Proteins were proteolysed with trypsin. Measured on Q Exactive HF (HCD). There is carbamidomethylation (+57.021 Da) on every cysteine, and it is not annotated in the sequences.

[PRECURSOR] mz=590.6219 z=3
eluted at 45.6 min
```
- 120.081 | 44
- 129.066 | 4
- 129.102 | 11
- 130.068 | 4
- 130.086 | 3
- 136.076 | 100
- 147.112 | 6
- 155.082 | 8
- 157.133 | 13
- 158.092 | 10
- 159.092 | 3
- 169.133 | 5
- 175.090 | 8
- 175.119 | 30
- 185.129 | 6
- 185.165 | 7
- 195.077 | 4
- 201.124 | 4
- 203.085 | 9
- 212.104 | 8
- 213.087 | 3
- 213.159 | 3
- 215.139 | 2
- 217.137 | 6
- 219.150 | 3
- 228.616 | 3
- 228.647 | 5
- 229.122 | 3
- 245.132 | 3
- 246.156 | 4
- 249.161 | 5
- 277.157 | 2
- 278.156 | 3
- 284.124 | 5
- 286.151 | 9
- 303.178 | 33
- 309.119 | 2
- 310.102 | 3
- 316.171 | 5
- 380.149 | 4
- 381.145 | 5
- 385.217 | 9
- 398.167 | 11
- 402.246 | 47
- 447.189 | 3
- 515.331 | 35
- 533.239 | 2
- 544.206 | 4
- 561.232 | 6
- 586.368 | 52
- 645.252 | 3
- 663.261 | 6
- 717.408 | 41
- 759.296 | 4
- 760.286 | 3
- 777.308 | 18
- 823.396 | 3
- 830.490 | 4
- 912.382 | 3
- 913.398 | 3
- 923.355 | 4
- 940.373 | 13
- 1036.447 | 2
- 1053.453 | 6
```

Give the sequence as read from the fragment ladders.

The precursor ion at m/z 590.6219 carries charge 3+, so its neutral mass is 1768.844 Da.

y-ion series, C-terminus onward, starting at 19.018 (water plus a proton):
y1 175.119: +156.101 = R
y2 246.156: +71.037 = A
y3 303.178: +57.022 = G
y4 402.246: +99.068 = V
y5 515.331: +113.085 = L/I
y6 586.368: +71.037 = A
y7 717.408: +131.040 = M
y8 830.490: +113.082 = L/I
What is left from the last y ion to MH+: 939.36 = a gap (residues unknown)

b series, reading in from the N-terminus, initial value a proton (1.007):
b2 212.104: +211.097 = possibly N + P
b 398.167: +186.063 = possibly W, or A + D, or E + G
b 561.232: +163.065 = Y
b 777.308: +216.076 = possibly D + T, or E + S
b 940.373: +163.065 = Y
b 1053.453: +113.080 = L/I

Putting the steps together: [211.097][186.063]Y[216.076]YLMALVGAR. This is not a full sequence. Leu and Ile weigh the same, so both are written L.

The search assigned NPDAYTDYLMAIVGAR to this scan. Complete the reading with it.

Gap 211.097 -> NP (211.096)
Gap 186.063 -> DA (186.064)
Gap 216.076 -> TD (216.075)
The whole peptide comes to 1768.845 Da, against 1768.844 measured.

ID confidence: confident
Interpreted peaks:
mz,ion
136.076,imm Y
586.368,y6
402.246,y4
717.408,y7
515.331,y5
303.178,y3
175.119,y1
777.308,b7
940.373,b8
157.133,internal-AI-CO
398.167,b4
158.092,y1-NH3
203.085,internal-MA
385.217,y4-NH3
286.151,y3-NH3
175.090,internal-MA-CO
212.104,b2
185.165,internal-IV-CO
217.137,internal-LM-CO
561.232,b5
663.261,internal-PDAYTD
1053.453,b9
185.129,internal-AI
284.124,internal-PDA
316.171,internal-LMA
249.161,internal-YL-CO
195.077,b2-NH3
830.490,y8
246.156,y2
544.206,b5-NH3
759.296,b7-H2O
129.066,internal-GA
380.149,internal-YTD
760.286,b7-NH3
245.132,internal-LM
213.087,internal-PD
310.102,b3-NH3
645.252,b6-NH3
447.189,internal-PDAY
213.159,internal-IV
309.119,b3-H2O
277.157,internal-YL
533.239,a5